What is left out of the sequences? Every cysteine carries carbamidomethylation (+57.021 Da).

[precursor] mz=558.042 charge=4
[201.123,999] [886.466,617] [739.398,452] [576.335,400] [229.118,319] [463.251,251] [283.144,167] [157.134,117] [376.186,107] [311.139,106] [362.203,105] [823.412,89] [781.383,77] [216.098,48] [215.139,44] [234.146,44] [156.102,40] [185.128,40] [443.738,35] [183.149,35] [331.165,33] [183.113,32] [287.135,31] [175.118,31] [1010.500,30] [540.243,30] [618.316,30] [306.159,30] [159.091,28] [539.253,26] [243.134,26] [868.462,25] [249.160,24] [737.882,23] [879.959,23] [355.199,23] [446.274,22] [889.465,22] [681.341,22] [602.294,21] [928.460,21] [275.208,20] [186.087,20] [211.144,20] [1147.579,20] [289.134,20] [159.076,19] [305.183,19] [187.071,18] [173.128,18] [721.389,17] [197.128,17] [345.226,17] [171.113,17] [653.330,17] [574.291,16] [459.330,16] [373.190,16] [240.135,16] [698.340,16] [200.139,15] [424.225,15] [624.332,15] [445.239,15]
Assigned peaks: 157.134 (a2) | 823.412 (y15(2+)) | 185.128 (b2) | 618.316 (b12(2+)) | 737.882 (y13(2+)) | 879.959 (y16(2+)) | 681.341 (y12(2+)) | 275.208 (y2) | 1147.579 (y10) | 574.291 (y10(2+)) | 459.330 (y4) | 624.332 (b7-NH3)
Likeliest peptide: ALTNAIGNLDVH[+15.9949]DAYADALKK
Confidence: 30%
Neutral mass: 2228.139 Da

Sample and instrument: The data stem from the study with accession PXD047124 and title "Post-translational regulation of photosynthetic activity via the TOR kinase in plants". Organism: Nicotiana benthamiana. Experimental condition: material: leaf; treatment: biotin labelling; time: 30 min; extract: streptavidin enrichment of biotinylated proteins. The digest was prepared with trypsin. Mass spectrometer Q Exactive, fragmentation HCD.